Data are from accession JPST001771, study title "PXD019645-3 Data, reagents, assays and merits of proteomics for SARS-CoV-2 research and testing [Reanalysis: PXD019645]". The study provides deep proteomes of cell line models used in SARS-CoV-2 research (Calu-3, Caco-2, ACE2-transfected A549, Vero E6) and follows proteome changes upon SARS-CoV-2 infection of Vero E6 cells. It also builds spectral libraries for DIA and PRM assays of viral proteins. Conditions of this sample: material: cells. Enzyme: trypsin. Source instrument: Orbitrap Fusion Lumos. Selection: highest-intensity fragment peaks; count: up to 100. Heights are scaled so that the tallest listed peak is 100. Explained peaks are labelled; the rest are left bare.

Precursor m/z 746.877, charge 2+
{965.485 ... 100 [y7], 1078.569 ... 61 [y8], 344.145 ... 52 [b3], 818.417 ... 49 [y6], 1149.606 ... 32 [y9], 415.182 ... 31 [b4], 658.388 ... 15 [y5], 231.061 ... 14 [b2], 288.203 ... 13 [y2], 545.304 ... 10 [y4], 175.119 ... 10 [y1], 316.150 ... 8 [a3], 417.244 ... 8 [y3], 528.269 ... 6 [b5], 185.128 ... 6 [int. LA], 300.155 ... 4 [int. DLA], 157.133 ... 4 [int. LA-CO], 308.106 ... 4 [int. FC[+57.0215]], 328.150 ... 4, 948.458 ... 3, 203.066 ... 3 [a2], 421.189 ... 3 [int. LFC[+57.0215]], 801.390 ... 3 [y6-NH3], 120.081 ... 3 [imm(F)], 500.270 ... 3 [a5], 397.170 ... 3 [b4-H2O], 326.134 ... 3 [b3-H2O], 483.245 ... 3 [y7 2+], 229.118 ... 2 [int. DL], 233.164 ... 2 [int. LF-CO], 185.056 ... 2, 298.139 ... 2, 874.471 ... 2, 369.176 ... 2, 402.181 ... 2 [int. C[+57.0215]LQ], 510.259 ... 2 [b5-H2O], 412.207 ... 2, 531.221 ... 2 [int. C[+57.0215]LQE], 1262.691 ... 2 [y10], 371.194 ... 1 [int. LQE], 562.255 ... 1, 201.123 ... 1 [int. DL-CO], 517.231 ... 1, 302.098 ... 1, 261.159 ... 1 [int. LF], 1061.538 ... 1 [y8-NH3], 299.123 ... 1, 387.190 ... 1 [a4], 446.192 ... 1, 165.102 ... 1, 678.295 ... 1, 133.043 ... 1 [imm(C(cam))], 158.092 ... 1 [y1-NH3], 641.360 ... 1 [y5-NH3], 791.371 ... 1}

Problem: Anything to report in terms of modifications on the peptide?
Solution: Yes, it is modified: carbamidomethylation on C7.

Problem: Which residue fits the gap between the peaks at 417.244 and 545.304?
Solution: The observed gap, 128.060, agrees with the residue mass of glutamine (Q), 128.059.

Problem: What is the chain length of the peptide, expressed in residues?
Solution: 12 residues long.

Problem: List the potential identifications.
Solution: DDLALFC[+57.0215]LQELR
Certainty: very strong